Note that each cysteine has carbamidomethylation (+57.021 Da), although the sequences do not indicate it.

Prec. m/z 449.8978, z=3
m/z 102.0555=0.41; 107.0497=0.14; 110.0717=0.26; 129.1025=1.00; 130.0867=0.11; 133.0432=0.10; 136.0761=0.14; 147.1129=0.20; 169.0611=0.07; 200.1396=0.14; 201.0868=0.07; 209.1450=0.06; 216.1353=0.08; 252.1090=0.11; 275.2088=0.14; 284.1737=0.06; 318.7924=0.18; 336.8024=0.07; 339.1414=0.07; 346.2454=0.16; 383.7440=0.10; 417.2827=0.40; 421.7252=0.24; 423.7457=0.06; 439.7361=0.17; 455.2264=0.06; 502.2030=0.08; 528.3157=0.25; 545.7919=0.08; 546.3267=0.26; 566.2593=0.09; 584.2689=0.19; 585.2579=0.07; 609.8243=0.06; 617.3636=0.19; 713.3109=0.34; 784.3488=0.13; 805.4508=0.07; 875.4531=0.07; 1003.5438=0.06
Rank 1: EGASKEEAEAAKK
Confidence: 99%
PTMs: none
Monoisotopic mass: 1346.6678 Da
Error: +2.8 ppm
Explained intensity: 70%
Backbone bonds with an ion: 10 of 12
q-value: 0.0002
Residues whose order the peaks leave open: G2-A3
What each peak is:
102.06,a1
129.10,y1-H2O
130.09,y1-NH3
147.11,y1
169.06,b2-H2O
200.14,internal AK
201.09,internal EA
209.15,y4 2+
216.14,internal SK
275.21,y2
346.25,y3
417.28,y4
455.23,b5-H2O
528.32,y5-H2O
545.79,y10 2+
546.33,y5
584.27,b6-H2O
585.26,b6-NH3
609.82,y12 2+
617.36,y6
713.31,b7-H2O
784.35,b8-H2O
875.45,y8
1003.54,y9

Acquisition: Peptides were generated by digestion with trypsin. Fragment m/z values are singly charged equivalents where a charge could be assigned, and as recorded otherwise.